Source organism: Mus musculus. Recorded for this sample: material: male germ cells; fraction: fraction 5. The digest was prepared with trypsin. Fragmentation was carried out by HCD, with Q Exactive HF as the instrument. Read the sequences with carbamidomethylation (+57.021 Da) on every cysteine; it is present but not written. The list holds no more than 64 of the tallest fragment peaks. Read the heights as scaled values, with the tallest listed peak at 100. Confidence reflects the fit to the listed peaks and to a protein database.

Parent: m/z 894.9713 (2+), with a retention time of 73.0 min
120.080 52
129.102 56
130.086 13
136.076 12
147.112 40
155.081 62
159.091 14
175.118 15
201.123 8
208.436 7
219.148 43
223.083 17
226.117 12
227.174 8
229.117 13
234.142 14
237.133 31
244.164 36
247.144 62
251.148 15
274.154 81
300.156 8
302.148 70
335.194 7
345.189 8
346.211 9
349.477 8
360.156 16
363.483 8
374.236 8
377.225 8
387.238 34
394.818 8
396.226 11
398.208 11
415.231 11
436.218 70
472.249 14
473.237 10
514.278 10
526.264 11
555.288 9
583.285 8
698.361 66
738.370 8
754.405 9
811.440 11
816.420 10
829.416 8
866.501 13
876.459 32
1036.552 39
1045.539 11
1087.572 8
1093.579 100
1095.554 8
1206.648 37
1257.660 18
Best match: (-17.03)-QVAPGFIGPQLPSHVMK
P(correct): 0.99
Modifications: cyclisation to pyroglutamate on the N-terminus; Elemental formula: C83H129N21O21S; Calculated monoisotopic mass: 1787.9393 Da; Precursor error: -6.3 ppm; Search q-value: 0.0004; Protein: Ubiquitin carboxyl-terminal hydrolase 42 (Usp42, B2RQC2); Precursor neutral mass: 1787.928 Da
Annotation:
120.080 52 immonium F
129.102 56 y1-H2O
130.086 13 y1-NH3
136.076 12 n/a
147.112 40 y1
155.081 62 n/a
159.091 14 n/a
175.118 15 n/a
201.123 8 n/a
208.436 7 n/a
219.148 43 n/a
223.083 17 n/a
226.117 12 internal APG
227.174 8 n/a
229.117 13 n/a
234.142 14 n/a
237.133 31 n/a
244.164 36 n/a
247.144 62 n/a
251.148 15 n/a
274.154 81 n/a
300.156 8 n/a
302.148 70 internal PGF
335.194 7 n/a
345.189 8 n/a
346.211 9 n/a
349.477 8 n/a
360.156 16 n/a
363.483 8 n/a
374.236 8 n/a
377.225 8 y3
387.238 34 n/a
394.818 8 n/a
396.226 11 n/a
398.208 11 n/a
415.231 11 internal PGFI
436.218 70 b5
472.249 14 n/a
473.237 10 n/a
514.278 10 y4
526.264 11 n/a
555.288 9 a6
583.285 8 b6
698.361 66 y6
738.370 8 n/a
754.405 9 y14++
811.440 11 y7
816.420 10 n/a
829.416 8 n/a
866.501 13 n/a
876.459 32 n/a
1036.552 39 y9
1045.539 11 n/a
1087.572 8 n/a
1093.579 100 y10
1095.554 8 n/a
1206.648 37 y11
1257.660 18 b13-H2O